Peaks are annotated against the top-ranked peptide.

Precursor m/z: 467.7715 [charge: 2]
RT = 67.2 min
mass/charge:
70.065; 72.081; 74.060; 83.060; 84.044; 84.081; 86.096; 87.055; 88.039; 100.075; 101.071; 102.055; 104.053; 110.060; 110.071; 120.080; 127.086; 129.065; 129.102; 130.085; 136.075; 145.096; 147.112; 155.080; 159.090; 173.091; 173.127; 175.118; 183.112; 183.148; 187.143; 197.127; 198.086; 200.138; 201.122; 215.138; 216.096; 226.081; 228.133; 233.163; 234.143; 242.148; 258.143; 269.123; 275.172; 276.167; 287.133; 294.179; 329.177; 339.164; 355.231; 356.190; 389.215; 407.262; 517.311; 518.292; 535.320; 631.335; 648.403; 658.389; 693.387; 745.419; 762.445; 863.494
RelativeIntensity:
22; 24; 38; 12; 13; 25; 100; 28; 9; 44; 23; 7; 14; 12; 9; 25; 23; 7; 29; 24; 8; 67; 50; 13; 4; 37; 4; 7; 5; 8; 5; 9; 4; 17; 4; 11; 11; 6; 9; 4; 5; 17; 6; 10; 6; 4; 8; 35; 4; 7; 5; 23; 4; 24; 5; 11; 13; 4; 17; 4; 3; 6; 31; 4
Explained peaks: 147.112: y1, 294.179: y2, 407.262: y3, 535.320: y4, 648.403: y5, 762.445: y6, 863.494: y7, 173.091: b2, 287.133: b3, 129.102: y1-H2O, 130.085: y1-NH3, 276.167: y2-H2O, 517.311: y4-H2O, 518.292: y4-NH3, 745.419: y6-NH3, 155.080: b2-H2O, 269.123: b3-H2O, 145.096: a2, 198.086: int. TN-H2O, 200.138: int. NL-CO, 216.096: int. TN, 228.133: int. NL, 242.148: int. LQ, 329.177: int. TNL, 355.231: int. LQL, 356.190: int. NLQ, 389.215: int. QLF, 74.060: Imm-T, 84.044: Imm-Q-NH3, 84.081: Imm-K-NH3, 86.096: Imm-L/I, 87.055: Imm-N, 101.071: Imm-Q, 120.080: Imm-F
Best match: ATNLQLFK (0.99)
PTMs: none
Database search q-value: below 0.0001
Species: Sparus aurata
Measured neutral mass: 933.528 Da
Residues whose order the peaks leave open: none

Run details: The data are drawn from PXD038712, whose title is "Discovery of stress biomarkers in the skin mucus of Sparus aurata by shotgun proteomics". Material from Sparus aurata was analysed. Experimental condition: material: skin mucus; treatment: hypoxia. The peptides come from proteins digested with trypsin. MS used: Q Exactive.